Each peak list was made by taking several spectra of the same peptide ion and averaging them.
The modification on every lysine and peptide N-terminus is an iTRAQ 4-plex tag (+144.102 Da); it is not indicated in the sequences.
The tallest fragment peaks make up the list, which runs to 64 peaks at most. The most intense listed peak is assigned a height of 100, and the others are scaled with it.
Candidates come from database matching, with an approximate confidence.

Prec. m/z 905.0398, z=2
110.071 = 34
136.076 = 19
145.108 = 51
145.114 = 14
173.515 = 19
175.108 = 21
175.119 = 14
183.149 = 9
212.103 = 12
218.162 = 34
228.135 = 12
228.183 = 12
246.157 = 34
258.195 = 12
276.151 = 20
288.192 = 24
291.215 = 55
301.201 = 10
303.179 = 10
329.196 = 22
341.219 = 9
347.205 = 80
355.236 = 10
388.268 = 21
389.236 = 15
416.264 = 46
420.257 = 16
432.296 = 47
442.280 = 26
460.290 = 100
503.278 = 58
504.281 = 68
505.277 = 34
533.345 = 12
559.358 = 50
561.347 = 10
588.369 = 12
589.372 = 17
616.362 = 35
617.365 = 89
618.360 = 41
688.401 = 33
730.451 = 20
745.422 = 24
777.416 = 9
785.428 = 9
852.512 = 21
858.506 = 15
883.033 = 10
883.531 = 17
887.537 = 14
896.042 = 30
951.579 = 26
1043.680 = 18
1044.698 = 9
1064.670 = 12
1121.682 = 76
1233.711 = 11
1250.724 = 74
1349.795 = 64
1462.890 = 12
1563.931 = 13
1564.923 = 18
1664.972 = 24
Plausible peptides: {"TTIVEGLVYRIEK": 0.99}
Molecular formula: C77[13C]6H141N19[15N]2O23
Calculated monoisotopic mass: 1808.0651 Da
Intensity explained: 54%
Backbone bonds with an ion: 11 of 12
Residues whose order the peaks leave open: Y9-R10
Assigned peaks:
- 136.08: imm. Y
- 145.11: intact tag
- 218.16: a1
- 246.16: b1
- 291.22: y1
- 329.20: b2-H2O
- 347.21: b2
- 420.26: y2
- 432.30: a3
- 442.28: b3-H2O
- 460.29: b3
- 533.35: y3
- 559.36: b4
- 561.35: y8^2
- 688.40: b5
- 745.42: b6
- 852.51: y5
- 858.51: b7
- 896.04: p-H2O^2
- 951.58: y6
- 1064.67: y7
- 1121.68: y8
- 1250.72: y9
- 1349.80: y10
- 1462.89: y11
- 1563.93: y12
- 1564.92: y12 iso1

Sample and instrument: The specimen is from Plasmodium falciparum. Fragmentation: HCD.